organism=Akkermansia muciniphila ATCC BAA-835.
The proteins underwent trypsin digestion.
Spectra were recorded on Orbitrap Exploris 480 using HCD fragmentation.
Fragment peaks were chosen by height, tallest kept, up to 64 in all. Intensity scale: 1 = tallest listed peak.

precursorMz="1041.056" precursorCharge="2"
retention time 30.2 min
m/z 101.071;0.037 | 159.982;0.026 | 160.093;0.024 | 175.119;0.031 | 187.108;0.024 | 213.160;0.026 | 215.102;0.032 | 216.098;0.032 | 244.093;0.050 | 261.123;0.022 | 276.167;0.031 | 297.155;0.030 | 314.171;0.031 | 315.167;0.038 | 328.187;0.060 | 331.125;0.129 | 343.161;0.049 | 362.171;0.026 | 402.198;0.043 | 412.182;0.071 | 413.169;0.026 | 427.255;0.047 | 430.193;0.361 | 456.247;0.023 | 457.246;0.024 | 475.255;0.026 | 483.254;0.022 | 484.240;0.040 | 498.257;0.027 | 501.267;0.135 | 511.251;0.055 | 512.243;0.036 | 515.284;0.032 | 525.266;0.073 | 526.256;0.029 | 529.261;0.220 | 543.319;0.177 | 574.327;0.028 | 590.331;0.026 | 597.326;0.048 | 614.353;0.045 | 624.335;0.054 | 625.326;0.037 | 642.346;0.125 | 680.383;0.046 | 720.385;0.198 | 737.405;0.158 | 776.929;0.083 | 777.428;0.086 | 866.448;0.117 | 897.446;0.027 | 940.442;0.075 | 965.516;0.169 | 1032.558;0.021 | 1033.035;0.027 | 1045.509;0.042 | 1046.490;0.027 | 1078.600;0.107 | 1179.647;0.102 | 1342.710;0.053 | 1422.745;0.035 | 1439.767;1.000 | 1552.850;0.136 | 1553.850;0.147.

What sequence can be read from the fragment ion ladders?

Precursor m/z 1041.056, charge 2+, neutral mass 2080.097 Da.

y ladder, read from the C-terminal end, beginning with water plus a proton (19.018):
y1 175.119: +156.101 = R
y2 276.167: +101.048 = T
y? 543.319: +267.152 = an unread stretch
y? 680.383: +137.064 = H
y? 737.405: +57.022 = G
y? 866.448: +129.043 = E
y? 965.516: +99.068 = V
y? 1078.600: +113.084 = L/I
y? 1179.647: +101.047 = T
y? 1342.710: +163.063 = Y
y? 1439.767: +97.057 = P
y? 1552.850: +113.083 = L/I
From the final y ion to the whole peptide (MH+): 528.25 = an unread stretch

b ladder from the N-terminus, baseline proton = 1.007:
b2 187.108: +186.101 = a gap that may be S + V (this step gives no order)
b3 315.167: +128.059 = Q
b4 430.193: +115.026 = D
b5 529.261: +99.068 = V
b6 642.346: +113.085 = L/I

These singly charged ions give only part of the sequence: [186.101]QDVLPYTLVEGH[267.152]TR. Each L may be isoleucine.

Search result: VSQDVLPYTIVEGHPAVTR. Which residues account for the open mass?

The gap of 186.101 is VS, calculated 186.100.
The gap of 267.152 is PAV, calculated 267.158.
Total: 2080.095 Da calculated, 2080.097 Da from the precursor.

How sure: 0.99
Assigned peaks:
ion	m/z
y1	175.119
y2	276.167
y5	543.319
y6	680.383
y7	737.405
y8	866.448
y9	965.516
y10	1078.600
y11	1179.647
y11++	590.331
y12	1342.710
y13	1439.767
y13++	720.385
y14	1552.850
y14++	776.929
b2	187.108
b3	315.167
b4	430.193
b5	529.261
b6	642.346
y13-NH3	1422.745
b3-H2O	297.155
b4-H2O	412.182
b4-NH3	413.169
b5-H2O	511.251
b6-H2O	624.335
a4	402.198
a5	501.267
a6	614.353
int VL	213.160
int DV	215.102
int SQ	216.098
int QD	244.093
int PY	261.123
int DVL	328.187
int SQD	331.125
int QDV	343.161
int PYT	362.171
int QDVL	456.247
int LPYT	475.255
int PYTIV	574.327
Q immonium	101.071
y14++ isotope	777.428
y14 isotope	1553.850